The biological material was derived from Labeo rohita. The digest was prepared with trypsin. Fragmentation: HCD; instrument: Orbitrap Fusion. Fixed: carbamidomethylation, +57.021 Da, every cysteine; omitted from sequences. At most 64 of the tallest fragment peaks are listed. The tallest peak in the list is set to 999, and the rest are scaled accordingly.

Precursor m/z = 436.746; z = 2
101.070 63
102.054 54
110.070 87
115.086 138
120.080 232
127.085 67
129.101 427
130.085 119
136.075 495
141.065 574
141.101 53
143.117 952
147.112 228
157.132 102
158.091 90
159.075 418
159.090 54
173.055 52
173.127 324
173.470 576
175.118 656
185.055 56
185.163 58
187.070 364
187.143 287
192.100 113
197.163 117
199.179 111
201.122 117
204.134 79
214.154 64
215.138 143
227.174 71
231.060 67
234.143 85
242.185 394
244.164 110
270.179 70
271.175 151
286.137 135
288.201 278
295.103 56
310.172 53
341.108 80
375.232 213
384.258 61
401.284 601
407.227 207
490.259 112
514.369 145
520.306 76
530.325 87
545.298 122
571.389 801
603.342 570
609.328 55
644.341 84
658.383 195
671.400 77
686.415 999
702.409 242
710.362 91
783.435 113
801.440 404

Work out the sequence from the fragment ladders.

The neutral mass is 871.477 Da for the 2+ precursor at m/z 436.746.

y-ion ladder, read starting at the C-terminus, from H2O plus a proton (19.018):
y1 175.118: +156.100 = R
y2 288.201: +113.083 = L/I
y3 401.284: +113.083 = L/I
y4 514.369: +113.085 = L/I
y5 571.389: +57.020 = G
y6 686.415: +115.026 = D
y7 801.440: +115.025 = D
From the end of the y ladder to the whole peptide (MH+): 71.04 = A

It matches ADDGLLLR, which is 871.476 Da by calculation. These steps cannot tell L from I.

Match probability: 0.99
Fragment ions: 158.091 [y1-NH3] | 159.075 [a2] | 175.118 [y1] | 187.070 [b2] | 271.175 [y2-NH3] | 286.137 [internal DGL] | 288.201 [y2] | 341.108 [b4-H2O] | 384.258 [y3-NH3] | 401.284 [y3] | 514.369 [y4] | 571.389 [y5] | 686.415 [y6] | 783.435 [y7-H2O] | 801.440 [y7]